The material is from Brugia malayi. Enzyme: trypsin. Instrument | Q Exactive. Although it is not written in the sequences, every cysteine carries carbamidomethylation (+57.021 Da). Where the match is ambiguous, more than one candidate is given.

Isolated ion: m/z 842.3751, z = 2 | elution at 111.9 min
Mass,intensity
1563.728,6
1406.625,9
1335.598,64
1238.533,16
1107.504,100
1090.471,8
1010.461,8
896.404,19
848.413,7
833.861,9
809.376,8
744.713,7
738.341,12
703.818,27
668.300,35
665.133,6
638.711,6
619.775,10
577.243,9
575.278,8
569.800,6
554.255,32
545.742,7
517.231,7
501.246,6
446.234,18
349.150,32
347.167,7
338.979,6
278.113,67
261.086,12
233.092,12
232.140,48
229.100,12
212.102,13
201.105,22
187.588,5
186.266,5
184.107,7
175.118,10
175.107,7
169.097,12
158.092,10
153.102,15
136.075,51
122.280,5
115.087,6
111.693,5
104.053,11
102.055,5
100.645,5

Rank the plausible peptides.
YNAPMPNSAYEVDGR
Match probability: 99%

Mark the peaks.
1107.504 [y_10]; 278.113 [b_2]; 1335.598 [y_12]; 136.075 [immonium Y]; 232.140 [y_2]; 668.300 [y_12++]; 349.150 [b_3]; 554.255 [y_10++]; 703.818 [y_13++]; 201.105 [int PM-CO]; 896.404 [y_8]; 446.234 [y_4]; 212.102 [int PN]; 261.086 [b_2-NH3]; 169.097 [int AP]; 738.341 [y_6]; 229.100 [int PM]; 104.053 [immonium M]; 619.775 [y_11++]; 175.118 [y_1]; 158.092 [y_1-NH3]; 1406.625 [y_13]; 833.861 [prec-NH3++]; 577.243 [b_5]; 1010.461 [y_9]; 575.278 [y_5]; 809.376 [y_7]; 1090.471 [y_10-NH3]; 347.167 [y_3]; 545.742 [y_10-NH3++]; 184.107 [int PN-CO]; 102.055 [immonium E]